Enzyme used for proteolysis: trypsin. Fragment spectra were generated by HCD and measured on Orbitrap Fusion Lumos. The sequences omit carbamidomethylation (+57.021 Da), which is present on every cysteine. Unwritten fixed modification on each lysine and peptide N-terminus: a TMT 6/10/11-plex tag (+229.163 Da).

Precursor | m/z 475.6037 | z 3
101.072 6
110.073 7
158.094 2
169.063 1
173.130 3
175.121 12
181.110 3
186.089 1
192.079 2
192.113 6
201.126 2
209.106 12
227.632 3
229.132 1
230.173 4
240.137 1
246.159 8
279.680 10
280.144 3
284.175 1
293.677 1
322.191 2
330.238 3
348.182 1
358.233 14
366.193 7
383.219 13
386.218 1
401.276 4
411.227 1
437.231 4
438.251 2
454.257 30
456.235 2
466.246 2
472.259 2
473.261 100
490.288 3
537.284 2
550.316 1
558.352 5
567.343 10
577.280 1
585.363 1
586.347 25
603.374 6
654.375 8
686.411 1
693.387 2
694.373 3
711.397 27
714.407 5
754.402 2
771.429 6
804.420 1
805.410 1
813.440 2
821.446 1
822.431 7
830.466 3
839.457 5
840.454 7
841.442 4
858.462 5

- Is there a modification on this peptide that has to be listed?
  No, none to report.

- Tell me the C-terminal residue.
  Arginine, R.

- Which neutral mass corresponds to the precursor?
  The value is 1423.789 Da, the product of (m/z − 1.00728) and 3.

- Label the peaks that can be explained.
    101.072 imm(Q)
  110.073 imm(H)
  158.094 y1-NH3
  173.130 int(SI-CO)
  175.121 y1
  181.110 int(AH-CO)
  186.089 int(QG)
  192.113 y3²⁺
  201.126 int(SI)
  209.106 int(AH)
  227.632 y4²⁺
  229.132 y2-NH3
  230.173 cleaved tag
  246.159 y2
  280.144 int(AHA)
  284.175 y5²⁺
  322.191 int(IAH)
  330.238 a1
  358.233 b1
  366.193 y3-NH3
  383.219 y3
  411.227 y8-H2O²⁺
  437.231 y4-NH3
  454.257 y4
  456.235 b2-NH3
  473.261 b2
  550.316 y5-NH3
  558.352 a3
  567.343 y5
  586.347 b3
  654.375 y6
  686.411 a4
  693.387 y7-H2O
  694.373 y7-NH3
  711.397 y7
  714.407 b4
  754.402 b5-NH3
  771.429 b5
  821.446 y8-H2O
  822.431 y8-NH3
  830.466 a6
  839.457 y8
  840.454 b6-H2O
  841.442 b6-NH3
  858.462 b6

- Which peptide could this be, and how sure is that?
  1) QDIQGSIAHAR: 99%

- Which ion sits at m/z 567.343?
  Assignment for m/z 567.343: y5, i.e. the last 5 residues (IAHAR), charge 1+.

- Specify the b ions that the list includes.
  b1, b2, b3, b4, b5 and b6.

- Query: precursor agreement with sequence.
  The m/z calculates to 475.5984, so the error is +11.1 ppm.